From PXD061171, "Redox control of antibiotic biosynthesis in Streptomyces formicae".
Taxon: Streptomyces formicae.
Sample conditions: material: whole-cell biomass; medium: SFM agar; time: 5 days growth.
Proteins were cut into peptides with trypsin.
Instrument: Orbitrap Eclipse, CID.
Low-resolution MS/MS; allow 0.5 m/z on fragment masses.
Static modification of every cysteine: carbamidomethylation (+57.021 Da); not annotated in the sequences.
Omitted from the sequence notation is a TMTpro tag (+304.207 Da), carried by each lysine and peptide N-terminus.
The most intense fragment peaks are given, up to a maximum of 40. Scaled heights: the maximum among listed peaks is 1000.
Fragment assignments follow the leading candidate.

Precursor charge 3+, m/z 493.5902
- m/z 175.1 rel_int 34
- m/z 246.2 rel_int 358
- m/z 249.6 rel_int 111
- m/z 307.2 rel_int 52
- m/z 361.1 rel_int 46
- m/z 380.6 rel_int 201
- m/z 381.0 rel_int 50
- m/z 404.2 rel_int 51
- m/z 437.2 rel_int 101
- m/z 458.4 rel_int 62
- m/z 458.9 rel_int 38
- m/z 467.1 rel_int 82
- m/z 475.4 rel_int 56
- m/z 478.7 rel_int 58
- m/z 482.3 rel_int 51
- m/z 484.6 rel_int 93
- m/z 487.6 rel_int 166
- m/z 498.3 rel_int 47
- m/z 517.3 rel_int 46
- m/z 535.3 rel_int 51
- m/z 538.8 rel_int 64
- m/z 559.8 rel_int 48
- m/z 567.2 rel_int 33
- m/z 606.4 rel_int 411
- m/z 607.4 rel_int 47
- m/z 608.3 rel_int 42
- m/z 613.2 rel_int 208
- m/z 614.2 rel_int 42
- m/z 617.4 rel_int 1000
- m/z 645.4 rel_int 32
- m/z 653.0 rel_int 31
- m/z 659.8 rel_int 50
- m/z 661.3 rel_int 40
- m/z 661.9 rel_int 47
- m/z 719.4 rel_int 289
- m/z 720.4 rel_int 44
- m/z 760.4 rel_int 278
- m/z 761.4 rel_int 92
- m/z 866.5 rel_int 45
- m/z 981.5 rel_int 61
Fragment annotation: y1+ at 175.1 | y2+ at 246.2 | y4++ at 249.6 | y5++ at 307.2 | y3+ at 361.1 | y6++ at 380.6 | y7++ at 437.2 | b6-H2O++ at 482.3 | prec-H2O+++ at 487.6 | y4+ at 498.3 | b2-H2O+ at 517.3 | b2+ at 535.3 | b7++ at 559.8 | b3+ at 606.4 | b3+ M+1 at 607.4 | y5+ at 613.2 | y5+ M+1 at 614.2 | b8++ at 617.4 | b9++ at 653.0 | b4+ at 719.4 | b4+ M+1 at 720.4 | y6+ at 760.4 | y6+ M+1 at 761.4 | b5+ at 866.5 | b6+ at 981.5
Candidate sequences:
- ETAIFDHDAR - 99%
Molecular formula: C58[13C]7H100N16[15N]2O21
Matched intensity: 83%
Bond coverage: 8 of 9
Organism: Streptomyces formicae
Precursor neutral mass: 1477.749 Da